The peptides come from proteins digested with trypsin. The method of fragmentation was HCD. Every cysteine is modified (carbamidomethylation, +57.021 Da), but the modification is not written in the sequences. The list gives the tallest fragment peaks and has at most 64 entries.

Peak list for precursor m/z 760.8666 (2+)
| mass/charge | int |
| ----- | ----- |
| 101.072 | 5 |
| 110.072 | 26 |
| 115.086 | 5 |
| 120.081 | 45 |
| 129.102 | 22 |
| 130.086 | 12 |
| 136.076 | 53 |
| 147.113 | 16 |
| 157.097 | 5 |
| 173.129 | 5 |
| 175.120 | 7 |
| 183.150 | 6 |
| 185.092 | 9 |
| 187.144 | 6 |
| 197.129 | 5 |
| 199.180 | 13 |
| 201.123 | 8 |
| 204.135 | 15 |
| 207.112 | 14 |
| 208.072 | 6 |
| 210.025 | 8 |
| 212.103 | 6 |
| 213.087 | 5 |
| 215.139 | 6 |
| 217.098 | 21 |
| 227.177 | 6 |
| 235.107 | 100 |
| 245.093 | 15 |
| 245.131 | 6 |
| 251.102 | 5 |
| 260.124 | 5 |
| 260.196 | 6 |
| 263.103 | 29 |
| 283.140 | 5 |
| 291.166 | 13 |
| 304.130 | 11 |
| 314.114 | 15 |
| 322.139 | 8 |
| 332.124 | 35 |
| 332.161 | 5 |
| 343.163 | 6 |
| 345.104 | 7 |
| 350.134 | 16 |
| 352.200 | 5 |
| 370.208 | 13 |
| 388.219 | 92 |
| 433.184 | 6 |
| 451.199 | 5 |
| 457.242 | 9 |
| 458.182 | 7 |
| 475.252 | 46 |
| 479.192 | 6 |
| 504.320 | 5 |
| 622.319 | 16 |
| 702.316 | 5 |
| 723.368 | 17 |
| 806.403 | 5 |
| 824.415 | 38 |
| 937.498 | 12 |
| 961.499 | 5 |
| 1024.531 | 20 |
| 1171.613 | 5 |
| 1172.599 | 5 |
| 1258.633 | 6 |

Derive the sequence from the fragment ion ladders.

Precursor neutral mass is 1519.719 Da (m/z 760.8666, charge state 2+).

y series read C-terminus first; origin at water plus a proton (19.018):
y1 147.113: +128.095 = K
y2 204.135: +57.022 = G
y3 291.166: +87.031 = S
y4 388.219: +97.053 = P
y5 475.252: +87.033 = S
y6 622.319: +147.067 = F
y7 723.368: +101.049 = T
y8 824.415: +101.047 = T
y9 937.498: +113.083 = L/I
y10 1024.531: +87.033 = S
y12 1258.633: +234.102 = a gap consistent with A + Y, or F + S, or H + P
The gap from the last y ion to the whole peptide (MH+) is 262.09, which corresponds to a gap consistent with D + F, or M + M

From the N-terminus, the b series, with one proton (1.007) as its origin:
b2 263.103: +262.096 = a gap consistent with D + F, or M + M
b3 350.134: +87.031 = S

The complement of y 1024.531 lies 147.07 from b 350.134: F

These singly charged ions give only part of the sequence: [262.096 Da]SFSLTTFSPSGK. L is written for L/I.

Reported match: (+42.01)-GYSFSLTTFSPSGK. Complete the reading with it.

- (+42.01)-GY: calculated 262.095, observed 262.096
Total: 1519.719 Da calculated, 1519.719 Da from the precursor.

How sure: confident
Peak labels:
120.081  immonium F
129.102  y1-H2O
130.086  y1-NH3
136.076  immonium Y
147.113  y1
157.097  internal-SP-CO
173.129  internal-SL-CO
185.092  internal-SP
187.144  internal-LT-CO
197.129  internal-LT-H2O
201.123  internal-SL
204.135  y2
215.139  internal-LT
235.107  a2
245.093  b2-H2O
251.102  internal-YS
263.103  b2
291.166  y3
322.139  a3
332.124  b3-H2O
332.161  internal-FSP
350.134  b3
370.208  y4-H2O
388.219  y4
457.242  y5-H2O
475.252  y5
479.192  b4-H2O
622.319  y6
723.368  y7
806.403  y8-H2O
824.415  y8
937.498  y9
1024.531  y10
1258.633  y12